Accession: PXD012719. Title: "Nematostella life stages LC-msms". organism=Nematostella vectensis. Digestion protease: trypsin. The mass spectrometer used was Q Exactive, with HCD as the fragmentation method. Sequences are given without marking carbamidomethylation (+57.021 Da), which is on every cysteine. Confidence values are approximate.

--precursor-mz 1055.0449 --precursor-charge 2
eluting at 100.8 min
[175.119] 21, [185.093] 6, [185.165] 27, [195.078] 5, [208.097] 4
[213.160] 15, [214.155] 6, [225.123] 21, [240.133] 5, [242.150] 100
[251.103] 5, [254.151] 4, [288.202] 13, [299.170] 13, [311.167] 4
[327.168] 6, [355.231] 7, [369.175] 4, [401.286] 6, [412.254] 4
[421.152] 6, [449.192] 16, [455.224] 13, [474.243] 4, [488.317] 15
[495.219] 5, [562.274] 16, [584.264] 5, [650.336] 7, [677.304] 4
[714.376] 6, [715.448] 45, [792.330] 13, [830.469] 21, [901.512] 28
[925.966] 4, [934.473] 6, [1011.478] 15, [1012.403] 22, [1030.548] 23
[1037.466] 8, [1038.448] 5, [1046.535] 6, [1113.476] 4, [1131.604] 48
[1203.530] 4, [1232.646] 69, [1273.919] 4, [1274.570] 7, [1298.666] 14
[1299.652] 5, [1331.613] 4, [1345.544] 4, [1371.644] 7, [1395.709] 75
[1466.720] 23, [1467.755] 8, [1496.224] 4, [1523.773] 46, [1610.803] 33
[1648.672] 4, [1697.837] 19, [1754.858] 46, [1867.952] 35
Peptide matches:
1. IQLGSSGAYTTEADNLSIIR (0.99)
Elemental formula: C90H149N25O33
Precursor mass error: +0.1 ppm
Cleavages seen: 16 of 19
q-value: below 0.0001
Species: Nematostella vectensis
Neutral mass: 2108.075 Da
Order taken from the database: I1-Q2, G7-A8, N15-L16
Fragment assignments: b2 242.150; y12 1395.709; y11 1232.646; y10 1131.604; y17 1754.858; y14 1523.773; y6 715.448; y18 1867.952; y15 1610.803; y8 901.512; y9 1030.548; y7 830.469; b2-NH3 225.123; y1 175.119; y16 1697.837; y4 488.317; int(QLG) 299.170; y2 288.202; b3 355.231; b8 714.376; y18++ 934.473; prec-NH3++ 1046.535; y3 401.286; a2 214.155; b4 412.254; y18-NH3++ 925.966